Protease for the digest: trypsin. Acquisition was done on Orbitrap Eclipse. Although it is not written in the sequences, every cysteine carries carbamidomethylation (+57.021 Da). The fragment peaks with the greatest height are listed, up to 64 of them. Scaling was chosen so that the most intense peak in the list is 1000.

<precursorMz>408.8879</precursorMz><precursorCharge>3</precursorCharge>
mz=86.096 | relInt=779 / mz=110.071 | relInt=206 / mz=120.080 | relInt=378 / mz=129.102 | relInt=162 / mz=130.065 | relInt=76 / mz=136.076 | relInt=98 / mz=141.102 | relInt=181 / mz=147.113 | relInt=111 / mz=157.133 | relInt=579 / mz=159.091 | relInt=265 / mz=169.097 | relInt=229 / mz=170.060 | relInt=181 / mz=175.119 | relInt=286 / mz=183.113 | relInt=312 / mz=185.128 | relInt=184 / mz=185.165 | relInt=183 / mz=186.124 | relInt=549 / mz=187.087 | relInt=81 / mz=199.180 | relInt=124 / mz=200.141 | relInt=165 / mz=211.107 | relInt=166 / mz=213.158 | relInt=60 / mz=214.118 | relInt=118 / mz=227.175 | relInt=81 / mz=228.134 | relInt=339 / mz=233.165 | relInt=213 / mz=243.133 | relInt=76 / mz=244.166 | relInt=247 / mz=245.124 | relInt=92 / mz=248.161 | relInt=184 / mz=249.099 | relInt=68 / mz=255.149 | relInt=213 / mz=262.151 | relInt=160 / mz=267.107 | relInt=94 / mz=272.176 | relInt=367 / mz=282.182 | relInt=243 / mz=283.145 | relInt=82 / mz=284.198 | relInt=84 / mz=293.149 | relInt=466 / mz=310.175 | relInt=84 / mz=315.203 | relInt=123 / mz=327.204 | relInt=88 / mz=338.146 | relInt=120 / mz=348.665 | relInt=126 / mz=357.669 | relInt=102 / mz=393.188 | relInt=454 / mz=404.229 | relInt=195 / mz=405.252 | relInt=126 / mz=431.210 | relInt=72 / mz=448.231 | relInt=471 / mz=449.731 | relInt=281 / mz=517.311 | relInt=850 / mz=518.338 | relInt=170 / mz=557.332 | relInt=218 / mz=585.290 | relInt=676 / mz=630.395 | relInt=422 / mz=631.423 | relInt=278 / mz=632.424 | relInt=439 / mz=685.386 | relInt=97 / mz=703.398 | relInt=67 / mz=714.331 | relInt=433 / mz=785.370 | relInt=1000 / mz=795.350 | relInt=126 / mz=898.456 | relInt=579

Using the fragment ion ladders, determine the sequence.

Precursor m/z 408.8879 at 3+ works out to 1223.642 Da neutral mass.

The y series is read from the C-terminus and starts from water plus a proton (19.018):
y1 175.119: +156.101 = R
y2 262.151: +87.032 = S
y3 448.231: +186.080 = W
y4 585.290: +137.059 = H
y5 714.331: +129.041 = E
y6 785.370: +71.039 = A
y7 898.456: +113.086 = L/I
From: last y ion; to: whole peptide (MH+); difference: 326.19 = a gap that this step does not resolve

The b ladder begins at 1.007 (a proton) and is read from the N-terminus:
b2 228.134: +227.127 = tentatively A + R, or L/I + N, or Q + V, order unknown
b3 327.204: +99.070 = V

Combined: (227.127 Da)VLAEHWSR. These steps give only the mass of each gap. I and L are not distinguished.

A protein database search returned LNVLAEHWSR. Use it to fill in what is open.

LN accounts for the 227.127 gap (calc. 227.127).
Peptide mass: 1223.641 Da (calculated).

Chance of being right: 99%
Annotation: [(86.096, "Imm-L/I"), (110.071, "Imm-H"), (157.133, "int. LA-CO"), (159.091, "Imm-W"), (175.119, "y1"), (185.128, "int. LA"), (185.165, "int. VL-CO"), (186.124, "int. NV-CO"), (200.141, "a2"), (211.107, "b2-NH3"), (213.158, "int. VL"), (214.118, "int. NV"), (228.134, "b2"), (245.124, "y2-NH3"), (249.099, "int. EH-H2O"), (262.151, "y2"), (267.107, "int. EH"), (284.198, "int. VLA"), (293.149, "y4++"), (310.175, "b3-NH3"), (327.204, "b3"), (338.146, "int. AEH"), (348.665, "y5-H2O++"), (357.669, "y5++"), (393.188, "y6++"), (448.231, "y3"), (449.731, "y7++"), (585.290, "y4"), (714.331, "y5"), (785.370, "y6"), (898.456, "y7")]